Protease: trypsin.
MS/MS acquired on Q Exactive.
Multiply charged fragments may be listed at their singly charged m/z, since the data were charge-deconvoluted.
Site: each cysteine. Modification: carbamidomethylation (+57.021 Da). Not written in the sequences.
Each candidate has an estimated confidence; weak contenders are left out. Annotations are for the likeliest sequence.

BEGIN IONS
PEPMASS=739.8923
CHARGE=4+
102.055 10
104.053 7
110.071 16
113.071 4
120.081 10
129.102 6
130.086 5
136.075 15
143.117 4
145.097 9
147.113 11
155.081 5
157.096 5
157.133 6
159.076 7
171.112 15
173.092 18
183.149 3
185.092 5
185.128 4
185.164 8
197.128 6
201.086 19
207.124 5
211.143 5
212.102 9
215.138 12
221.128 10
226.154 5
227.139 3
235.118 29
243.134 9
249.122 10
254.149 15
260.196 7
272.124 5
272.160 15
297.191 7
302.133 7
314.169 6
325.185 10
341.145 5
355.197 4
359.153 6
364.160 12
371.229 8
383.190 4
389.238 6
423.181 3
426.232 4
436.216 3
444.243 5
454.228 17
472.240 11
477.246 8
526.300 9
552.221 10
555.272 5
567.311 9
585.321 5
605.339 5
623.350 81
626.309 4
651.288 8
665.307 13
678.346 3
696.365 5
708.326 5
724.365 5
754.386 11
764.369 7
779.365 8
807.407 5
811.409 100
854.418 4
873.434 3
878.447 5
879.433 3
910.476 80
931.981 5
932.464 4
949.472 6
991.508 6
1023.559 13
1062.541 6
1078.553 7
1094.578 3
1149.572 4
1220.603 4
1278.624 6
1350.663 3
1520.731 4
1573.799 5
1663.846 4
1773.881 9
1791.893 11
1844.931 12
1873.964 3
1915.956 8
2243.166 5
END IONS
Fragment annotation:
* 147.113 = y1 +K
* 260.196 = y2 +L
* 389.238 = y3 +E
* 526.300 = y4 +H
* 623.350 = y5 +P
* 754.386 = y6 +M
* 811.409 = y7 +G
* 910.476 = y8 +V
* 1023.559 = y9 +I
* 2243.166 = y22
* 171.112 = b2 +LG
* 272.160 = b3 +T
* 472.240 = b5 +AE
* 585.321 = b6 +I
* 1791.893 = b18
* 931.981 = b19 2+ +A
* 129.102 = y1-H2O
* 130.086 = y1-NH3
* 371.229 = y3-H2O
* 605.339 = y5-H2O
* 254.149 = b3-H2O
* 325.185 = b4-H2O
* 454.228 = b5-H2O
* 567.311 = b6-H2O
* 696.365 = b7-H2O
* 854.418 = b9-H2O
* 1573.799 = b16-H2O
* 1773.881 = b18-H2O
* 1844.931 = b19-H2O
* 1915.956 = b20-H2O
* 143.117 = a2
* 444.243 = a5
* 145.097 = int(TA-CO)
* 155.081 = int(TA-H2O)
* 157.096 = int(VG)
* 157.133 = int(AL-CO)
* 159.076 = int(GT)
* 173.092 = int(TA)
* 185.092 = int(PS)
* 185.128 = int(AL)
* 201.086 = int(AE)
* 207.124 = int(HP-CO)
* 215.138 = int(EI-CO)
* 235.118 = int(HP)
* 243.134 = int(EI)
* 272.124 = int(AEA)
* 302.133 = int(TAE)
* 314.169 = int(AEI)
* 355.197 = int(PSVA)
* 359.153 = int(GTAE)
* 364.160 = int(PHE)
* 423.181 = int(GMPH)
* 477.246 = int(PHEL)
* 555.272 = int(PSVAEA)
* 102.055 = Imm-E
* 104.053 = Imm-M
* 110.071 = Imm-H
ID: LGTAEIESALVSHPSVAEAAIVGMPHELK (prob. 0.99)
Modified residues: none
Formula: C130H214N34O42S
Theoretical neutral mass: 2955.5376 Da
Mass error: +0.9 ppm
Share of listed intensity explained: 74%
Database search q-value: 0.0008